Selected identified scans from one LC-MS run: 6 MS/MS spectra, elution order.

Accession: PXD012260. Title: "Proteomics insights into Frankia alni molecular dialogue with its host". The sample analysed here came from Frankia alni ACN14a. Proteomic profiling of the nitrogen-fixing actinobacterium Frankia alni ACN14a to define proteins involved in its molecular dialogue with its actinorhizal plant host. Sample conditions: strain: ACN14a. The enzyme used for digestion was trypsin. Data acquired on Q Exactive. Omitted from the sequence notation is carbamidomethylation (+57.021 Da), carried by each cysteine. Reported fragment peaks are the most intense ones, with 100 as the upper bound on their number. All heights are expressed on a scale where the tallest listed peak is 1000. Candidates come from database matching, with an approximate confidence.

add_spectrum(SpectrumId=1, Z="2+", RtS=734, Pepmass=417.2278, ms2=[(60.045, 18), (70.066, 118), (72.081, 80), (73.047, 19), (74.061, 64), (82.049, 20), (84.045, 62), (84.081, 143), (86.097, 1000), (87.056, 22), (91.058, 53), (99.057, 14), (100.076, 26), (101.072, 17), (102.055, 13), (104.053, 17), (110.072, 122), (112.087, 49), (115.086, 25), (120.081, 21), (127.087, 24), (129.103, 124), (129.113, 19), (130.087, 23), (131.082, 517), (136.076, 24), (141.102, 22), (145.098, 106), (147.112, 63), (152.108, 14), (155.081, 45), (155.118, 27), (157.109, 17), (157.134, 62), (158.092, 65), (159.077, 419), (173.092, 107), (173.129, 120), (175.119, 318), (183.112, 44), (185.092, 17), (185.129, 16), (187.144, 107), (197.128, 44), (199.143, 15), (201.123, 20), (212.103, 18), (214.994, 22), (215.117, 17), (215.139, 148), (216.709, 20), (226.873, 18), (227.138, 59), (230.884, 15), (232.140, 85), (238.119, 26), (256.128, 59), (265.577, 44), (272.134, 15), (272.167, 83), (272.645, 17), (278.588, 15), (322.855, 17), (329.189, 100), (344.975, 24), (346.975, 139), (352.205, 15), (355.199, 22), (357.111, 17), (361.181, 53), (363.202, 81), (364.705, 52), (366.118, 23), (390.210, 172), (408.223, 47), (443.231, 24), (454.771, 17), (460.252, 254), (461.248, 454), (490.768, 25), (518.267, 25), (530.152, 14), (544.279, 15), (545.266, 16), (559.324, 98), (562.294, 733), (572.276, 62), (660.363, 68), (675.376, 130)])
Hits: {"SALTATNR": 0.99}
Interpreted peaks: {"y1 +R": 175.119, "y3 +TN": 390.210, "y4 +A": 461.248, "y5 +T": 562.294, "y6 +L": 675.376, "b2 +SA": 159.077, "y1-H2O": 157.109, "y1-NH3": 158.092, "y2-NH3": 272.134, "y5-H2O": 544.279, "y5-NH3": 545.266, "y5-H2O^2+": 272.645, "y6-H2O^2+": 329.189, "y7-H2O^2+": 364.705, "b4-H2O": 355.199, "a1": 60.045, "a2": 131.082, "prec-H2O^2+": 408.223, "TA-CO internal": 145.098, "TA-H2O internal": 155.081, "AL-CO internal": 157.134, "TA internal": 173.092, "AL internal": 185.129, "LT-CO internal": 187.144, "LT-H2O internal": 197.128, "LT internal": 215.139, "imm. T": 74.061, "imm. L/I": 86.097, "imm. N": 87.056, "imm. R-NH3": 112.087, "imm. R": 129.113}

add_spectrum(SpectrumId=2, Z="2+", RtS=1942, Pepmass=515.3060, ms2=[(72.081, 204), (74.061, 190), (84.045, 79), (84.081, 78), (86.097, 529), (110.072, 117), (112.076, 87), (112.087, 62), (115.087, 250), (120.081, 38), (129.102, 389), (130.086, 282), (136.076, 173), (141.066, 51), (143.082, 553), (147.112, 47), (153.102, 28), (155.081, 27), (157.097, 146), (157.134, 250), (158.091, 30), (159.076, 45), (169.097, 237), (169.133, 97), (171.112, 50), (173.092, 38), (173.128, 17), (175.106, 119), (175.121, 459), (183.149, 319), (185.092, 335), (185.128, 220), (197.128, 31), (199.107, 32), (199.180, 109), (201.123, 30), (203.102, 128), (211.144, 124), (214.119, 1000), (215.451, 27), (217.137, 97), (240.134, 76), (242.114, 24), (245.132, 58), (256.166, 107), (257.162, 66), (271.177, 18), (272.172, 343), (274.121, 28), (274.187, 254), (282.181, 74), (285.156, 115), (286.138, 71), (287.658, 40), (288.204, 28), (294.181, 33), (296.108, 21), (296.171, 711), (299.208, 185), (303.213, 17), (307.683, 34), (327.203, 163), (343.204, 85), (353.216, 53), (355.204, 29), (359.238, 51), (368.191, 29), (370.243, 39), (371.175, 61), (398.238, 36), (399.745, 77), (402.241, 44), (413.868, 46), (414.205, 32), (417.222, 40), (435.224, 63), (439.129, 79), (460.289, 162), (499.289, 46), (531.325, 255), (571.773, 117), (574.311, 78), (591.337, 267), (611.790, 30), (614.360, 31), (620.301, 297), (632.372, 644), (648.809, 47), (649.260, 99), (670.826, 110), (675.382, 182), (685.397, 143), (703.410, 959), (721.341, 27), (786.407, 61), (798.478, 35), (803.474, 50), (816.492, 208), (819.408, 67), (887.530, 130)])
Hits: {"AAALATATALR": 0.99}
Interpreted peaks: {"y1 +R": 175.121, "y2 +L": 288.204, "y3 +A": 359.238, "y4 +T": 460.289, "y5 +A": 531.325, "y6 +T": 632.372, "y7 +A": 703.410, "y8 +L": 816.492, "y9 +A": 887.530, "b2 +AA": 143.082, "b3 +A": 214.119, "b4 +L": 327.203, "b5 +A": 398.238, "b6 +T": 499.289, "y1-NH3": 158.091, "y2-NH3": 271.177, "y5-H2O^2+": 257.162, "y6-H2O": 614.360, "y6-H2O^2+": 307.683, "y7-H2O": 685.397, "y7-H2O^2+": 343.204, "y8-H2O": 798.478, "y8-H2O^2+": 399.745, "a2": 115.087, "a4": 299.208, "a5": 370.243, "AT-H2O internal": 155.081, "AL-CO internal": 157.134, "AT internal": 173.092, "AL internal": 185.128, "AAL internal": 256.166, "imm. T": 74.061, "imm. L/I": 86.097, "imm. R-NH3": 112.087}

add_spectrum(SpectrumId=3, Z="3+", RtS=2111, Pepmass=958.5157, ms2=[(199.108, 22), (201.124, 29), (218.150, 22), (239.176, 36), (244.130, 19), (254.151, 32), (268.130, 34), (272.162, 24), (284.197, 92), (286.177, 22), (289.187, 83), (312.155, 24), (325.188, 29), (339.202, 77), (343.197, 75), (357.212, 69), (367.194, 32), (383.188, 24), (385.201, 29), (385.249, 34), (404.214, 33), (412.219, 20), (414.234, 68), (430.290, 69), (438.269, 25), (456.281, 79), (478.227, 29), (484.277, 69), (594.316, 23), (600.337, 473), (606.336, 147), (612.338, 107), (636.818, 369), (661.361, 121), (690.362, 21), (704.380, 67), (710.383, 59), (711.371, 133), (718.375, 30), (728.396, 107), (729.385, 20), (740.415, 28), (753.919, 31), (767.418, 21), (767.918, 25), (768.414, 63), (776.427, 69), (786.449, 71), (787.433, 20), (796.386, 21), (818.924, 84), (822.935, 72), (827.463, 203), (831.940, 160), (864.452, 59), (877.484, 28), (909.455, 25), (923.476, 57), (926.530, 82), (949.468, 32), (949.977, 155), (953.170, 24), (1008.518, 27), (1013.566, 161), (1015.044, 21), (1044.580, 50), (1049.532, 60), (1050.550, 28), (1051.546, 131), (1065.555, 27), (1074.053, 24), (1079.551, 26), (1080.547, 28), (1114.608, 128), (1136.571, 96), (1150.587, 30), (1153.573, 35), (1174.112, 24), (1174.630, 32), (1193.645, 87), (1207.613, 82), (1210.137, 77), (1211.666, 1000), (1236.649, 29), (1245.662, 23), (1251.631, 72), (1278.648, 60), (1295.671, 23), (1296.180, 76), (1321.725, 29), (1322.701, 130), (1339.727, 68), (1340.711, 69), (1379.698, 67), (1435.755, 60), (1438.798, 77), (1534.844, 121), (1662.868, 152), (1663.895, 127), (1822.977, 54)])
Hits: {"IAVTAASGDHKPTSVVQPTSVVQPVDAAK": 0.99}
Interpreted peaks: {"y2 +AK": 218.150, "y3 +A": 289.187, "y4 +D": 404.214, "y6 +PV": 600.337, "y7 +Q": 728.396, "y8 +V": 827.463, "y8^2+": 414.234, "y9 +V": 926.530, "y10 +S": 1013.566, "y11 +T": 1114.608, "y12 +P": 1211.666, "y12^2+": 606.336, "y13 +Q": 1339.727, "y14 +V": 1438.798, "y18": 1822.977, "y20^2+ +HK": 1044.580, "y23^2+ +SGD": 1174.112, "y26^2+ +TAA": 1295.671, "b3 +IAV": 284.197, "b4 +T": 385.249, "b5 +A": 456.281, "b11": 1051.546, "b15": 1435.755, "b15^2+": 718.375, "b16 +V": 1534.844, "b16^2+": 767.918, "b17 +Q": 1662.868, "b17^2+": 831.940, "y2-NH3": 201.124, "y3-NH3": 272.162, "y7-H2O": 710.383, "y7-NH3": 711.371, "y12-H2O": 1193.645, "y13-H2O": 1321.725, "y13-NH3": 1322.701, "y13-H2O^2+": 661.361, "y25-NH3^2+": 1236.649, "b5-H2O": 438.269, "b17-H2O^2+": 822.935, "b21-H2O^2+": 1015.044, "PT internal": 199.108, "TAA internal": 244.130, "SVV internal": 286.177, "PVD internal": 312.155, "VQP internal": 325.188, "AVTA internal": 343.197, "PTSVV internal": 484.277, "PTSVVQ internal": 612.338}

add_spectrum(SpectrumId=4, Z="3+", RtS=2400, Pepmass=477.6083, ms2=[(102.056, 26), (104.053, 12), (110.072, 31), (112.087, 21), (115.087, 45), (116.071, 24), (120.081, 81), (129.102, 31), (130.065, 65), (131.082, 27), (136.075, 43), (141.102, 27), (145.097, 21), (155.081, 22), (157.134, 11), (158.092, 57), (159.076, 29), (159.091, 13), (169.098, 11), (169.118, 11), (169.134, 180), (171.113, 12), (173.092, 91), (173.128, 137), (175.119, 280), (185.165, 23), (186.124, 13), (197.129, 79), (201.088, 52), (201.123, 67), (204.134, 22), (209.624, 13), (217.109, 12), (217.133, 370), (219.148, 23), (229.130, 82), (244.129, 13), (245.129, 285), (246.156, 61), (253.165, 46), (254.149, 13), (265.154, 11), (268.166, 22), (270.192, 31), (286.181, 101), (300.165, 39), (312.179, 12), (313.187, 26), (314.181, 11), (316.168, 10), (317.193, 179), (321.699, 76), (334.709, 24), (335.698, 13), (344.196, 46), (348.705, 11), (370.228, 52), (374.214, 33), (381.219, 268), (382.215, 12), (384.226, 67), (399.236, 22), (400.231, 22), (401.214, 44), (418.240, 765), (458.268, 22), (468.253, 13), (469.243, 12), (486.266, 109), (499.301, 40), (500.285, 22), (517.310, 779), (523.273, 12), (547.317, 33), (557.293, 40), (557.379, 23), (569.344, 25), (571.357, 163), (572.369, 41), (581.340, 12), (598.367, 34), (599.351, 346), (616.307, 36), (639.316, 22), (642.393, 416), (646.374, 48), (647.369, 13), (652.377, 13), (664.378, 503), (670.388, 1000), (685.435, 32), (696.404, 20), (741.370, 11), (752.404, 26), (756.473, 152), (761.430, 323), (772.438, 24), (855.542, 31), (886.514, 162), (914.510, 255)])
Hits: {"LRESLAPFVTAAR": 0.99}
Interpreted peaks: {"y1 +R": 175.119, "y2 +A": 246.156, "y3 +A": 317.193, "y4 +T": 418.240, "y4^2+": 209.624, "y5 +V": 517.310, "y6 +F": 664.378, "y7 +P": 761.430, "y7^2+": 381.219, "b2 +LR": 270.192, "b3 +E": 399.236, "b4 +S": 486.266, "b5 +L": 599.351, "b6 +A": 670.388, "b6^2+": 335.698, "b7^2+ +P": 384.226, "b8 +F": 914.510, "y1-NH3": 158.092, "y2-NH3": 229.130, "y3-NH3": 300.165, "y4-H2O": 400.231, "y4-NH3": 401.214, "y5-H2O": 499.301, "y5-NH3": 500.285, "b2-NH3": 253.165, "b4-H2O": 468.253, "b4-NH3": 469.243, "b5-H2O": 581.340, "b6-H2O": 652.377, "a5": 571.357, "a6": 642.393, "a8": 886.514, "AP-CO internal": 141.102, "TA-CO internal": 145.097, "TA-H2O internal": 155.081, "AP internal": 169.098, "TA internal": 173.092, "SL-CO internal": 173.128, "SL internal": 201.123, "PF-CO internal": 217.133, "TAA internal": 244.129, "PF internal": 245.129, "APF internal": 316.168, "PFV internal": 344.196, "imm. E": 102.056, "imm. R-NH3": 112.087, "imm. F": 120.081}

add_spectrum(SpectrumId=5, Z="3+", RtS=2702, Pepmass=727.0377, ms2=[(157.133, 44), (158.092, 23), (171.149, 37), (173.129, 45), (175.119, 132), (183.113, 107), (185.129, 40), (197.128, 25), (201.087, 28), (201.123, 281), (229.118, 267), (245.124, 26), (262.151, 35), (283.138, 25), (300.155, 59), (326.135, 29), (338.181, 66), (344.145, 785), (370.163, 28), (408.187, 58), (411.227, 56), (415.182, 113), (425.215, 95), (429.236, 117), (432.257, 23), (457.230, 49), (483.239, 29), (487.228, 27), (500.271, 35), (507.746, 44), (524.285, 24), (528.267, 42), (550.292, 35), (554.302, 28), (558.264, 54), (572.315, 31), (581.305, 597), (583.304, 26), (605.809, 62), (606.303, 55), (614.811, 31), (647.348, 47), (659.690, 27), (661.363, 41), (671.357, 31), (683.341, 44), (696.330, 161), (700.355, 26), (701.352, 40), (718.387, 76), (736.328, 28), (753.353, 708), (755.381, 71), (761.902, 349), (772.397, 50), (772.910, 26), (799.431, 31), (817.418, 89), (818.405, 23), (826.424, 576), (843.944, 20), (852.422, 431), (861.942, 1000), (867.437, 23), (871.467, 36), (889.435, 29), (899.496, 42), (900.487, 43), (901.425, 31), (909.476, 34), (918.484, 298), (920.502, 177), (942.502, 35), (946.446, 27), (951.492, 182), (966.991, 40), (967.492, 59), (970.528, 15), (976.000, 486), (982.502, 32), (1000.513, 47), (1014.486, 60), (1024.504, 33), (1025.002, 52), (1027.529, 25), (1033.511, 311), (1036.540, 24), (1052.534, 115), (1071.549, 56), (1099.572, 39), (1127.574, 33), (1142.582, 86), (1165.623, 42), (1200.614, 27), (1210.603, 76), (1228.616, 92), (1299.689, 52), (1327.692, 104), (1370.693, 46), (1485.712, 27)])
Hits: {"LDDLAESNRLTVVGDGVYSR": 0.99}
Interpreted peaks: {"y1 +R": 175.119, "y2 +S": 262.151, "y3 +Y": 425.215, "y4 +V": 524.285, "y5 +G": 581.305, "y6 +D": 696.330, "y7 +G": 753.353, "y8 +V": 852.422, "y9 +V": 951.492, "y10 +T": 1052.534, "y11 +L": 1165.623, "y12^2+ +R": 661.363, "y13^2+ +N": 718.387, "y14^2+ +S": 761.902, "y15^2+ +E": 826.424, "y16^2+ +A": 861.942, "y17^2+ +L": 918.484, "y18^2+ +D": 976.000, "y19^2+ +D": 1033.511, "b2 +LD": 229.118, "b3 +D": 344.145, "b4 +L": 457.230, "b5 +A": 528.267, "b9": 1014.486, "b9^2+": 507.746, "b10 +L": 1127.574, "b11 +T": 1228.616, "b11^2+": 614.811, "b12 +V": 1327.692, "y1-NH3": 158.092, "y2-NH3": 245.124, "y3-NH3": 408.187, "y7-NH3": 736.328, "y15-H2O^2+": 817.418, "y17-H2O^2+": 909.476, "y18-H2O^2+": 966.991, "y18-NH3^2+": 967.492, "y19-H2O^2+": 1024.504, "y19-NH3^2+": 1025.002, "b3-H2O": 326.135, "b11-H2O": 1210.603, "b11-H2O^2+": 605.809, "b11-NH3^2+": 606.303, "a2": 201.123, "a4": 429.236, "a5": 500.271, "a10": 1099.572, "a12": 1299.689, "LA-CO internal": 157.133, "LA internal": 185.129, "AE internal": 201.087, "DLA internal": 300.155, "DDLA internal": 415.182, "ESNR internal": 487.228}

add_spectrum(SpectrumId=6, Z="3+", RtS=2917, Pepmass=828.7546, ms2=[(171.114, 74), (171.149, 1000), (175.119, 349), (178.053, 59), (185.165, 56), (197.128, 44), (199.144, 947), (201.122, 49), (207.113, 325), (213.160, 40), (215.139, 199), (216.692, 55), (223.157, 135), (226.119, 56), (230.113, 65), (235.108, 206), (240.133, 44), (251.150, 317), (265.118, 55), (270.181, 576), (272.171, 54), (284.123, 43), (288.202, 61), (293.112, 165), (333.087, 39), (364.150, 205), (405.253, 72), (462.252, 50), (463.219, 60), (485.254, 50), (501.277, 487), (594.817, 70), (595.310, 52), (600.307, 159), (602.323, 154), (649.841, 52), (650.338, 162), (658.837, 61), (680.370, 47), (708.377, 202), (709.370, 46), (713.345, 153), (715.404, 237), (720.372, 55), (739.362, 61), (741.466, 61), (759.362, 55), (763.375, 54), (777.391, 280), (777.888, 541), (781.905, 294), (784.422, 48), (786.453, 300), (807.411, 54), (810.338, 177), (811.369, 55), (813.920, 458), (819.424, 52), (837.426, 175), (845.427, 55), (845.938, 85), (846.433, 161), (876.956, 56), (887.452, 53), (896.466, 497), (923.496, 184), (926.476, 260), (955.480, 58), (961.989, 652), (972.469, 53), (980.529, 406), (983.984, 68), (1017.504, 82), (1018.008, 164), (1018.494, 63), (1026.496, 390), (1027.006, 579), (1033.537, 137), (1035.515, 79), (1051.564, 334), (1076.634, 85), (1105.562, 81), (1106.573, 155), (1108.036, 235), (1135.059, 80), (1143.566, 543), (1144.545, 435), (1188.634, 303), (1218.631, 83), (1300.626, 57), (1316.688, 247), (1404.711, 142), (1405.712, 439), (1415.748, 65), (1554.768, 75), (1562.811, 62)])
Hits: {"VVAYEMTQFVQHAGHALTPQTR": 0.99}
Interpreted peaks: {"y1 +R": 175.119, "y4 +PQT": 501.277, "y5 +T": 602.323, "y6 +L": 715.404, "y7 +A": 786.453, "y8 +H": 923.496, "y8^2+": 462.252, "y9 +G": 980.529, "y10 +A": 1051.564, "y11 +H": 1188.634, "y11^2+": 594.817, "y12 +Q": 1316.688, "y12^2+": 658.837, "y13 +V": 1415.748, "y13^2+": 708.377, "y14 +F": 1562.811, "y14^2+": 781.905, "y15^2+ +Q": 845.938, "y16^2+ +T": 896.466, "y17^2+ +M": 961.989, "y18^2+ +E": 1026.496, "y19^2+ +Y": 1108.036, "y20^2+ +A": 1143.566, "b2 +VV": 199.144, "b3 +A": 270.181, "y10-H2O": 1033.537, "y12-H2O^2+": 649.841, "y12-NH3^2+": 650.338, "y15-NH3^2+": 837.426, "y16-H2O^2+": 887.452, "y18-H2O^2+": 1017.504, "y18-NH3^2+": 1018.008, "y20-NH3^2+": 1135.059, "b18-NH3^2+": 983.984, "a2": 171.149, "VA internal": 171.114, "LT-H2O internal": 197.128, "AY-CO internal": 207.113, "LT internal": 215.139, "PQ internal": 226.119, "TQ internal": 230.113, "AY internal": 235.108, "YE-CO internal": 265.118, "YE internal": 293.112, "AYE internal": 364.150, "VAYE internal": 463.219, "y15^2+ isotope": 846.433, "y18^2+ isotope": 1027.006}